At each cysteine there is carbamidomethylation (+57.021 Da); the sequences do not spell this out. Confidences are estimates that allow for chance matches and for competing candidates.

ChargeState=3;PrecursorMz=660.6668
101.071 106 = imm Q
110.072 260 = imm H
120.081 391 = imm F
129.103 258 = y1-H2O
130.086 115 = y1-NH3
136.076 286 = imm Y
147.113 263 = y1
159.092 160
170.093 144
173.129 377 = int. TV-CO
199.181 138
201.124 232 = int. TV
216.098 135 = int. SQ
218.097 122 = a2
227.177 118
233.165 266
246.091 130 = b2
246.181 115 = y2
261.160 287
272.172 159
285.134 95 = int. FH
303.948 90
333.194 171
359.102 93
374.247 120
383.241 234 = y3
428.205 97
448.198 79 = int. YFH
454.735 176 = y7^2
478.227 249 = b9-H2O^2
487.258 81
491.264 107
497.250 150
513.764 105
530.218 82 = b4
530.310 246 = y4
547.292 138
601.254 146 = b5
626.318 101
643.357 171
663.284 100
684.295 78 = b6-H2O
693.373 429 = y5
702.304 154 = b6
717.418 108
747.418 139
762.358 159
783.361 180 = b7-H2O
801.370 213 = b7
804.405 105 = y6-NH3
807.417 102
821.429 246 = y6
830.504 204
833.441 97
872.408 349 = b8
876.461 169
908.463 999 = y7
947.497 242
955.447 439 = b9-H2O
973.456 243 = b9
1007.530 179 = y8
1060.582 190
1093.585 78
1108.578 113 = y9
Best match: NMFHATVATVSQYFHVK
Est. probability: 99%
Mass error: +3.1 ppm | Bond coverage: 14 of 16 | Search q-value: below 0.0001 | Neutral mass: 1978.979 Da | Order not shown by the fragments: N1-M2, F3-H4

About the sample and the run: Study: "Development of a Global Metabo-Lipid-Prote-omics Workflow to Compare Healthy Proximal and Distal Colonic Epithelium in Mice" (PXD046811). The sample was taken from Mus musculus. The sample was digested using trypsin. Mass spectrometer: Q Exactive HF-X. Fragmentation method: HCD.